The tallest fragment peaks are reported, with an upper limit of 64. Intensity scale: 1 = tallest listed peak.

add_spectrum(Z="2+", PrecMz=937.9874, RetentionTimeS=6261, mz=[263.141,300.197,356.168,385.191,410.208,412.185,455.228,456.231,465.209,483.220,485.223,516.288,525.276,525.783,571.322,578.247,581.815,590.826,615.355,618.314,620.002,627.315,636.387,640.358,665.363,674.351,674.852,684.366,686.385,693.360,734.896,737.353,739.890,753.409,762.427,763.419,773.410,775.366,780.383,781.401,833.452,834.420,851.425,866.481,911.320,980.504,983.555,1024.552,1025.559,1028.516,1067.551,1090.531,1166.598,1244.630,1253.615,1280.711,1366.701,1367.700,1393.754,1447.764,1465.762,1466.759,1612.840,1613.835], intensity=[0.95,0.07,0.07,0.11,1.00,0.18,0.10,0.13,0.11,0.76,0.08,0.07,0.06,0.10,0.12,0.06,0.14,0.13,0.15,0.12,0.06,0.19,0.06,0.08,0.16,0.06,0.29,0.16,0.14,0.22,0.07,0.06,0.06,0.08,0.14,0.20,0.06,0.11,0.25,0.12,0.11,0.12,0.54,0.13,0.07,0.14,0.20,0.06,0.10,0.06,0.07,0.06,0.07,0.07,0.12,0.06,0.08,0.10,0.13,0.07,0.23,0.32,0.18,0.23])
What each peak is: y2 = 263.141, y3 = 410.208, y9 = 1024.552, b5 = 412.185, b6 = 483.220, b8 = 693.360, b9 = 780.383, b10 = 851.425, b13 = 1166.598, b14 = 1253.615, b15 = 1366.701, b16 = 1465.762, b17 = 1612.840, b6-18 = 465.209, b16-18 = 1447.764, a6 = 455.228, a8 = 665.363, int. PAFSLV = 615.355, b15 13C = 1367.700, b16 13C = 1466.759, b17 13C = 1613.835
Peptide matches:
1. GEPGAAPLSAPAFSLVFPF 0.99
Modifications: none | Monoisotopic mass: 1873.9614 Da | Mass error: -0.6 ppm | Bond coverage: 10 of 18 | From protein: Stalled ribosome sensor GCN1 (GCN1, Q92616) | Taxon: Homo sapiens | Specificity: one end was not made by the enzyme | Order not shown by the fragments: G1-A5, P7-L8, P11-F13, P18-F19

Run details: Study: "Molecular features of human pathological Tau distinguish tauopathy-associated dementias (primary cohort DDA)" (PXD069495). Taxon: Homo sapiens. The sample: material: cerebral cortex; clinical group: chronic traumatic encephalopathy; extract: sarkosyl-insoluble fraction. Protein digestion was performed with trypsin. Instrument for these spectra: timsTOF Pro.